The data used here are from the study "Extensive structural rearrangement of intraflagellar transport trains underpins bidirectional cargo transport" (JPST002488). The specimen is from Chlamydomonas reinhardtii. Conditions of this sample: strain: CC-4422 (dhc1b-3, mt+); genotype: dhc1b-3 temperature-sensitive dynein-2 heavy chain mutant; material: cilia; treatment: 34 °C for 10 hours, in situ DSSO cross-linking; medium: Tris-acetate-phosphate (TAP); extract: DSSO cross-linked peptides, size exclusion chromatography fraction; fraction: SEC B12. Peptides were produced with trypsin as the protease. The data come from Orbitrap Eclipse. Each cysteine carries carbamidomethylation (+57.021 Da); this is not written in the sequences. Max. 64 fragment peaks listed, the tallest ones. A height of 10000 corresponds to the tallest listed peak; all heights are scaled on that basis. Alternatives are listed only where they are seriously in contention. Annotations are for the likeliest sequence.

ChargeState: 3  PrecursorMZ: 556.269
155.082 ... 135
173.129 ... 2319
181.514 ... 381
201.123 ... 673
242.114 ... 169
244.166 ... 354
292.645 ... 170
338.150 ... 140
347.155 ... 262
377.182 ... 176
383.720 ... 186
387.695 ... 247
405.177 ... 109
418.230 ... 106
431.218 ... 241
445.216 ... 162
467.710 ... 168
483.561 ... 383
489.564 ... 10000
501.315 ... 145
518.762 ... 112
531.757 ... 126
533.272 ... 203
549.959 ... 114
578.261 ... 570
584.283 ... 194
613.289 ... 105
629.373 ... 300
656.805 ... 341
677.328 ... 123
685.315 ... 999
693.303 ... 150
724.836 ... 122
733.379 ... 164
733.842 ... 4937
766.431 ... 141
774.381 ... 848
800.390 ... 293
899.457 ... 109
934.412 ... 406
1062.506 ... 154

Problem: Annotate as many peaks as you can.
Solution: [(244.166, "y2 +PK"), (418.230, "y4 +SS"), (578.261, "y5 +C"), (677.328, "y6 +V"), (774.381, "y7 +P"), (387.695, "y7 2+"), (934.412, "y8 +C"), (467.710, "y8 2+"), (1062.506, "y9 +K"), (531.757, "y9 2+"), (613.289, "y10 2+ +Y"), (656.805, "y11 2+ +S"), (685.315, "y12 2+ +G"), (733.842, "y13 2+ +P"), (489.564, "y13 3+"), (201.123, "b2 +SL"), (724.836, "y13-H2O 2+"), (173.129, "a2"), (155.082, "internal PG"), (242.114, "internal PGS"), (405.177, "internal PGSY"), (533.272, "internal PGSYK"), (693.303, "internal PGSYKC")]

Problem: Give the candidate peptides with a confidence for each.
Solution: SLPGSYKCPVCSSPK
Chance of being right: 99%
Probably mixed in: GDRLQTEVHQVNIR (3+), giving y4 501.315, y5 629.373, y6 766.431, b7 800.390, b8 899.457